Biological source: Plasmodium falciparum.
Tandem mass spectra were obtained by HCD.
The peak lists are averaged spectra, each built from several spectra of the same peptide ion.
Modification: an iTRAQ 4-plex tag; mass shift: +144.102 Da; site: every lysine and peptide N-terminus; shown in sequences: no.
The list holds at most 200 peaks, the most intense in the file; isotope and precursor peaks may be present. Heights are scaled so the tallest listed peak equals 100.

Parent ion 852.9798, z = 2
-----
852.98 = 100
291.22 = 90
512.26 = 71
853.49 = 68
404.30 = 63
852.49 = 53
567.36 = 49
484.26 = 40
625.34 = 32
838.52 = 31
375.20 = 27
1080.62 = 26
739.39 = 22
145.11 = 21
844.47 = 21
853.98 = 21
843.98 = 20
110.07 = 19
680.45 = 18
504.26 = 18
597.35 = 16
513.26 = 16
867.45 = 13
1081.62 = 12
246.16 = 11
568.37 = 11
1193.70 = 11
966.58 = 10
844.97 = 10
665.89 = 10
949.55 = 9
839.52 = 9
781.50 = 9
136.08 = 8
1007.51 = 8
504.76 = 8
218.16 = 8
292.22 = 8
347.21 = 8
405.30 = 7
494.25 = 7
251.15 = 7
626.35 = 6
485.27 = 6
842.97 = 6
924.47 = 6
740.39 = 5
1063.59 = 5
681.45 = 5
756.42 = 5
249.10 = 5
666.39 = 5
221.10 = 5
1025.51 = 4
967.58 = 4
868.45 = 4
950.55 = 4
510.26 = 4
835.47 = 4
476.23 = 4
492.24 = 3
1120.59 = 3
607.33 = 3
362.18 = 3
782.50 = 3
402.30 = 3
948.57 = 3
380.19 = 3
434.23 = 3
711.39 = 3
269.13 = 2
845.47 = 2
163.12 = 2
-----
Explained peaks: 110.07 -> imm H, 136.08 -> imm Y, 145.11 -> whole tag, 218.16 -> a1, 246.16 -> b1, 251.15 -> int HL, 291.22 -> y1, 292.22 -> y1 isotope, 347.21 -> a2, 362.18 -> int EHL-H2O, 375.20 -> b2, 380.19 -> int EHL, 404.30 -> y2, 405.30 -> y2 isotope, 434.23 -> b6++, 484.26 -> a3, 485.27 -> a3 isotope, 494.25 -> b3-H2O, 504.26 -> b8-H2O++, 504.76 -> b8-H2O++ isotope, 512.26 -> b3, 513.26 -> b3 isotope, 567.36 -> y3, 568.37 -> y3 isotope, 597.35 -> a4, 607.33 -> b4-H2O, 625.34 -> b4, 626.35 -> b4 isotope, 665.89 -> y10++, 666.39 -> y10++ isotope, 680.45 -> y4, 681.45 -> y4 isotope, 711.39 -> a5, 739.39 -> b5, 740.39 -> b5 isotope, 781.50 -> y5, 782.50 -> y5 isotope, 838.52 -> y6, 839.52 -> y6 isotope, 843.98 -> p-H2O++, 844.47 -> p-H2O++ isotope, 844.97 -> p-H2O++ 2nd isotope, 845.47 -> p-H2O++ 3rd isotope, 852.98 -> p++, 853.49 -> p++ isotope, 853.98 -> p++ 2nd isotope, 867.45 -> b6, 868.45 -> b6 isotope, 924.47 -> b7, 948.57 -> y7-H2O, 949.55 -> y7-NH3, 950.55 -> y7-NH3 isotope, 966.58 -> y7, 967.58 -> y7 isotope, 1007.51 -> b8-H2O, 1025.51 -> b8, 1063.59 -> y8-NH3, 1080.62 -> y8, 1081.62 -> y8 isotope, 1120.59 -> b9-H2O, 1193.70 -> y9
Hits: {"TEHLNQGTLYLK": "high, 99%"}
Molecular formula: C71[13C]6H125N19[15N]2O22
Calculated monoisotopic mass: 1703.9450 Da